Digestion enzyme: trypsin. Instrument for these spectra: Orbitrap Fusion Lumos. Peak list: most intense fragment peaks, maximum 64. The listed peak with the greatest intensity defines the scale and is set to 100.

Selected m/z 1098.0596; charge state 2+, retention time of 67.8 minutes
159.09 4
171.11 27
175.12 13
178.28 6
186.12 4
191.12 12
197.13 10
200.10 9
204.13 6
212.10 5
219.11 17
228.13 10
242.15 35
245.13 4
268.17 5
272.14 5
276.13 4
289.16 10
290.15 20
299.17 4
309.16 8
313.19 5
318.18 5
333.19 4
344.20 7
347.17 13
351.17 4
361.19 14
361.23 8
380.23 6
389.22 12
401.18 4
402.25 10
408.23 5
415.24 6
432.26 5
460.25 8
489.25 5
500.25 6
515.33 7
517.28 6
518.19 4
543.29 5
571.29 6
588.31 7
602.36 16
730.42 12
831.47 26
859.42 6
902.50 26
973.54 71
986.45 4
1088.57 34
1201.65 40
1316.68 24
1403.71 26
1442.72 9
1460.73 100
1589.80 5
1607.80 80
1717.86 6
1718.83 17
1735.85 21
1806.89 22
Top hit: VAAFAQFGSDLDAATQSLLNR, probability 0.99
Mods: none | Theoretical neutral mass: 2194.1018 Da | Mass error: +1.3 ppm | Matched intensity: 85% | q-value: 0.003 | Residues the ladder does not order: V1-A2
Peak annotations:
| m/z | ion |
|---|---|
| 175.12 | y1 |
| 289.16 | y2 |
| 402.25 | y3 |
| 515.33 | y4 |
| 602.36 | y5 |
| 730.42 | y6 |
| 831.47 | y7 |
| 902.50 | y8 |
| 973.54 | y9 |
| 1088.57 | y10 |
| 1201.65 | y11 |
| 1316.68 | y12 |
| 1403.71 | y13 |
| 1460.73 | y14 |
| 1607.80 | y15 |
| 1735.85 | y16 |
| 1806.89 | y17 |
| 171.11 | b2 |
| 242.15 | b3 |
| 389.22 | b4 |
| 460.25 | b5 |
| 588.31 | b6 |
| 272.14 | y2-NH3 |
| 1442.72 | y14-H2O |
| 1589.80 | y15-H2O |
| 1717.86 | y16-H2O |
| 1718.83 | y16-NH3 |
| 859.42 | y16-H2O++ |
| 571.29 | b6-NH3 |
| 432.26 | a5 |
| 191.12 | int(AF-CO) |
| 200.10 | int(AQ) |
| 219.11 | int(AF) |
| 228.13 | int(LN) |
| 276.13 | int(QF) |
| 290.15 | int(AAF) |
| 347.17 | int(FAQ) |
| 361.19 | int(AAFA) |